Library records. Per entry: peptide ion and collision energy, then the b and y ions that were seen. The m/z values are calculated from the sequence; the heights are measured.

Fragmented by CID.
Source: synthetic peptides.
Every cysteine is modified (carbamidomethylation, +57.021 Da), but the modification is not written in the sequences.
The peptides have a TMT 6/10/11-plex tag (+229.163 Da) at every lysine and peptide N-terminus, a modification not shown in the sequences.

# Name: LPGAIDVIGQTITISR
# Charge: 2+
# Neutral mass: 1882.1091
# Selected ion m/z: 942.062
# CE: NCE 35
343.254  38 b1,
375.235  1 y3,
438.251  1 y8^2,
440.307  2 b2,
476.283  4 y4,
497.328  2 b3,
568.366  8 b4,
589.367  2 y5,
681.450  6 b5,
690.414  6 y6,
770.938  20 y15^2,
796.477  31 b6,
818.473  5 y7,
875.495  22 y8,
895.545  8 b7,
988.579  16 y9,
1008.629  9 b8,
1065.651  2 b9,
1087.647  40 y10,
1193.709  3 b10,
1202.674  18 y11,
1294.757  1 b11,
1315.758  7 y12,
1386.795  2 y13,
1407.841  3 b12,
1443.817  4 y14,
1508.889  2 b13,
1540.869  100 y15,
1709.005  2 b15

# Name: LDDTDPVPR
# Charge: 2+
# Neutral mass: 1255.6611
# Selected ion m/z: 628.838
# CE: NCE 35
272.172  2 y2,
343.254  1 b1,
458.281  4 b2,
468.293  100 y4,
573.308  9 b3,
684.367  6 y6,
789.383  87 b5,
799.394  2 y7,
914.421  1 y8,
985.504  2 b7

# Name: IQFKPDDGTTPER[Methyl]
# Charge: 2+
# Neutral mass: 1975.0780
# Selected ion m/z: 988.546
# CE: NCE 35
343.254  4 b1,
415.230  5 y3,
471.313  8 b2,
516.278  1 y4,
594.363  5 b6^2,
617.325  1 y5,
618.381  6 b3,
651.877  6 b7^2,
674.347  100 y6,
679.859  1 y10^2,
753.393  4 y11^2,
781.435  6 b10^2,
789.374  49 y7,
817.423  9 y12^2,
829.961  1 b11^2,
894.483  3 b12^2,
904.401  6 y8,
975.639  30 b4,
1001.453  20 y9,
1187.719  45 b6,
1302.746  82 b7,
1358.711  3 y10,
1359.767  6 b8,
1505.780  3 y11,
1561.863  3 b10,
1633.838  3 y12,
1787.958  5 b12

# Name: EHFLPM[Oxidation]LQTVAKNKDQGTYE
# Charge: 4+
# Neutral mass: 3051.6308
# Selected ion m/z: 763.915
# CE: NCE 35
248.639  1 b2^2,
311.124  4 y2,
322.174  10 b3^2,
359.213  7 b1,
378.716  10 b4^2,
427.242  6 b5^2,
469.193  6 y4,
496.272  22 b2,
500.760  21 b6^2,
535.272  2 y7^2,
537.963  1 y10^3,
557.302  18 b7^2,
570.986  3 y11^3,
592.293  1 y8^2,
597.251  11 y5,
604.668  6 y12^3,
621.331  25 b8^2,
624.027  11 b12^3,
643.340  61 b3,
647.354  9 y13^3,
662.041  9 b13^3,
671.855  15 b9^2,
685.049  7 y14^3,
712.278  21 y6,
721.389  8 b10^2,
734.061  6 y15^3,
756.424  70 b4,
756.908  12 b11^2,
766.412  2 y16^3,
770.922  14 y9^2,
781.127  12 b14^3,
804.107  18 y17^3,
806.441  45 y10^2,
819.469  21 b15^3,
853.477  6 b5,
855.975  38 y11^2,
862.156  15 b16^3,
881.163  5 b17^3,
898.816  4 y19^3,
906.499  100 y12^2,
914.845  16 b18^3,
935.537  6 b12^2,
969.200  11 b19^3,
970.528  63 y13^2,
992.558  4 b13^2,
1000.512  6 b6,
1027.070  77 y14^2,
1069.536  6 y7,
1100.588  9 y15^2,
1113.596  3 b7,
1149.114  59 y16^2,
1183.579  8 y8,
1205.656  1 y17^2,
1241.655  1 b8,
1279.190  1 y18^2,
1371.764  1 b18^2

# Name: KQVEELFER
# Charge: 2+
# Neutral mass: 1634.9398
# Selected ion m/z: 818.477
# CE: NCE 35
304.162  4 y2,
451.230  7 y3,
472.302  19 b4^2,
536.824  70 b5^2,
564.314  76 y4,
587.428  33 b1,
593.366  69 b6^2,
666.900  56 b7^2,
693.357  65 y5,
715.487  33 b2,
731.421  100 b8^2,
822.399  2 y6,
921.468  17 y7,
943.598  74 b4,
1049.526  22 y8,
1072.640  80 b5,
1185.724  26 b6,
1332.793  19 b7,
1461.835  69 b8

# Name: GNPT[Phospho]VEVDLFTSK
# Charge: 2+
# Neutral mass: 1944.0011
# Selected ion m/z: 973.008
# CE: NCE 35
287.192  3 b1,
376.276  35 y1,
401.235  29 b2,
463.308  17 y2,
470.271  45 y6^2,
498.287  5 b3,
564.355  14 y3,
584.327  8 y8^2,
679.301  17 b4,
711.424  18 y4,
724.368  3 y10^2,
772.894  5 y11^2,
778.370  8 b5,
824.508  100 y5,
829.916  8 y12^2,
907.412  25 b6,
939.535  25 y6,
1006.481  8 b7,
1038.603  22 y7,
1121.508  23 b8,
1167.646  40 y8,
1234.592  8 b9,
1266.714  49 y9,
1381.660  11 b10,
1447.728  17 y10,
1482.708  2 b11,
1544.781  14 y11,
1569.740  8 b12

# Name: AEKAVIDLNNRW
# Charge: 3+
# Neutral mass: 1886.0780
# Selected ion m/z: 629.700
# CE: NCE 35
301.207  2 b1,
394.258  5 b3^2,
430.250  19 b2,
465.743  11 y7^2,
475.241  1 y3,
479.310  29 b5^2,
535.852  18 b6^2,
550.796  2 y9^2,
589.284  3 y4,
593.366  100 b7^2,
649.908  8 b8^2,
702.368  53 y5,
706.929  12 b9^2,
729.425  4 y10^2,
763.951  11 b10^2,
793.946  2 y11^2,
817.395  6 y6,
858.545  3 b4,
930.479  9 y7,
957.613  4 b5,
1029.548  6 y8,
1070.697  2 b6,
1100.585  2 y9

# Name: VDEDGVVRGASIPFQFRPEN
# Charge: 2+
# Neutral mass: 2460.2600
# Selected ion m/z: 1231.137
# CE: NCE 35
444.266  18 b2,
573.308  10 b3,
688.335  100 b4,
714.388  2 b12^2,
745.357  3 b5,
844.425  8 b6,
858.963  2 y15^2,
887.473  82 y16^2,
900.478  7 b15^2,
937.453  11 y7,
943.493  20 b7,
944.987  11 y17^2,
974.012  5 b16^2,
1009.508  82 y18^2,
1034.505  18 y8,
1052.063  25 b17^2,
1067.022  7 y19^2,
1099.594  16 b8,
1100.589  15 b18^2,
1147.589  8 y9,
1156.616  28 b9,
1165.111  92 b19^2,
1305.659  2 y11,
1314.685  5 b11,
1362.680  13 y12,
1427.769  13 b12,
1617.850  3 y14,
1671.890  2 b14,
1773.939  34 y16,
1799.949  3 b15,
1947.017  2 b16

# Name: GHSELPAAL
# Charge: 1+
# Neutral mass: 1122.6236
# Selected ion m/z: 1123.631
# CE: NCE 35
424.251  7 b2,
511.283  9 b3,
640.325  66 b4,
753.409  100 b5,
837.446  4 y8,
850.462  5 b6,
921.499  23 b7,
992.536  44 b8

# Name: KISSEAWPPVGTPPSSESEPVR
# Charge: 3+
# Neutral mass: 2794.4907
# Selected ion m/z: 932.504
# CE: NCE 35
371.240  2 y3,
502.313  6 b5^2,
537.832  15 b6^2,
542.767  7 y10^2,
587.315  2 y5,
621.802  1 y12^2,
630.871  35 b7^2,
671.336  13 y13^2,
679.398  16 b8^2,
700.512  1 b2,
727.924  2 b9^2,
768.389  100 y15^2,
777.458  12 b10^2,
803.389  1 y7,
805.969  2 b11^2,
856.493  14 b12^2,
861.428  4 y16^2,
874.576  1 b4,
890.421  2 y8,
896.947  7 y17^2,
905.019  4 b13^2,
961.468  3 y18^2,
987.474  2 y9,
1003.619  1 b5,
1074.656  6 b6,
1084.527  12 y10,
1105.042  2 y21^2,
1185.575  3 y11,
1242.596  6 y12,
1260.735  39 b7,
1261.663  28 b20^2,
1311.197  1 b21^2,
1438.717  6 y14,
1535.770  8 y15,
1711.978  1 b12